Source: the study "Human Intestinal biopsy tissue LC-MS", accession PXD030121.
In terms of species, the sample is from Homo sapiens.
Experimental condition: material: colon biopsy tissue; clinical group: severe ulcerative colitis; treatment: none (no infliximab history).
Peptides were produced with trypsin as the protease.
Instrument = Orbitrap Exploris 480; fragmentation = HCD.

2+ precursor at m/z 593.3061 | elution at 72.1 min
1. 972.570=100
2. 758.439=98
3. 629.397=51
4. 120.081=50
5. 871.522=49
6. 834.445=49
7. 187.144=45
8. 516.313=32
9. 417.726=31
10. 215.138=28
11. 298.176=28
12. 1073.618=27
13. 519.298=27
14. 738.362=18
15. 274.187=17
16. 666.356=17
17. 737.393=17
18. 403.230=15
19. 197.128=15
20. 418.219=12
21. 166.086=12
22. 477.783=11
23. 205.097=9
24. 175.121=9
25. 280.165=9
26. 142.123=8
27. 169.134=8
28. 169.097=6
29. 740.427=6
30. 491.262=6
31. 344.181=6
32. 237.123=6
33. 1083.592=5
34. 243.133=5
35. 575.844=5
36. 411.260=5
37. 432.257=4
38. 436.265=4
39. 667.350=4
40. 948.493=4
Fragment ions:
175.121,y1
432.257,y4
519.298,y5
666.356,y6
737.393,y7
834.445,y8
417.726,y8^2+
491.262,y9^2+
205.097,b2
120.081,imm. F
First choice: FGFPAFSGISR
Estimated probability: 99%
Could also be: n/a
Monoisotopic mass: 1184.5978 Da
Matched intensity: 25%
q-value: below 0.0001
Organism: Homo sapiens
Measured neutral mass: 1184.598 Da
Residues whose order the peaks leave open: F1-G2, G8-S10
Looks chimeric with: LTTLELLEVR (2+), giving b2 215.138, y2 274.187, y3 403.230, y4 516.313, y5 629.397, y6 758.439, y7 871.522, y8 972.570, y9 1073.618